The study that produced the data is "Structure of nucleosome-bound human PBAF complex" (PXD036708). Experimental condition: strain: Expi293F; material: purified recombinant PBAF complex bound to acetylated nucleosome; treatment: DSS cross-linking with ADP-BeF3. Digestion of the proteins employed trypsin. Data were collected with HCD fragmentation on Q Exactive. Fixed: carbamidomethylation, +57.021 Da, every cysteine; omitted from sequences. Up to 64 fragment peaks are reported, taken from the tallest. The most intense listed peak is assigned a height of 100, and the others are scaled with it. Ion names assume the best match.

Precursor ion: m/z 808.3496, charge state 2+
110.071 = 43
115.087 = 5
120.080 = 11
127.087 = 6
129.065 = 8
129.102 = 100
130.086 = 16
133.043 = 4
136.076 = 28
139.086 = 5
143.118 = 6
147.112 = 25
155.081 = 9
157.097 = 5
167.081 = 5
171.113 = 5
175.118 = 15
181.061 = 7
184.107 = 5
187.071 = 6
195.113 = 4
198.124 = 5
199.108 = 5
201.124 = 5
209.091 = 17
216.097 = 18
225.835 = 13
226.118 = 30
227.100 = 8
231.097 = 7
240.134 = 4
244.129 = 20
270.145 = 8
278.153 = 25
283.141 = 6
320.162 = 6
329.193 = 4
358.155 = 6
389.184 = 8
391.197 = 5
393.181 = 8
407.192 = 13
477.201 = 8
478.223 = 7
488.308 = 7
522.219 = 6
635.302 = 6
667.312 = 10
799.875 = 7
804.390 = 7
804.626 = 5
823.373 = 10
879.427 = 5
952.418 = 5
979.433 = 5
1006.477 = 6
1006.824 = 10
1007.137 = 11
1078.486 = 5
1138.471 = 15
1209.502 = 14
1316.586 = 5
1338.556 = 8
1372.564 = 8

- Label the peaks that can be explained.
  147.112: y1 +K, 278.153: y2 +M, 393.181: y3 +D, 522.219: y4 +E, 635.302: y5 +I, 823.373: y7 +GM, 952.418: y8 +E, 1138.471: y10 +GE, 1209.502: y11 +A, 1372.564: y12 +Y, 244.129: b2 +DK, 407.192: b3 +Y, 478.223: b4 +A, 1338.556: b12, 129.102: y1-18, 130.086: y1-17, 226.118: b2-18, 227.100: b2-17, 389.184: b3-18, 136.076: immonium Y

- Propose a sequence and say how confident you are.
  DKYAGEEGMIEDMK
ID confidence: very strong
Next best: none close

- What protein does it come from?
  Protein polybromo-1 (PBRM1, Q86U86), residues 578 to 591.

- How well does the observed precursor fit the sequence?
  The calculated value is m/z 808.3526, and the resulting error is -3.7 ppm.

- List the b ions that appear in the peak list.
  b2, b3, b4 and b12.

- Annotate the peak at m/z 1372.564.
  For m/z 1372.564, the assignment is y12: the last 12 residues (YAGEEGMIEDMK), charge 1+.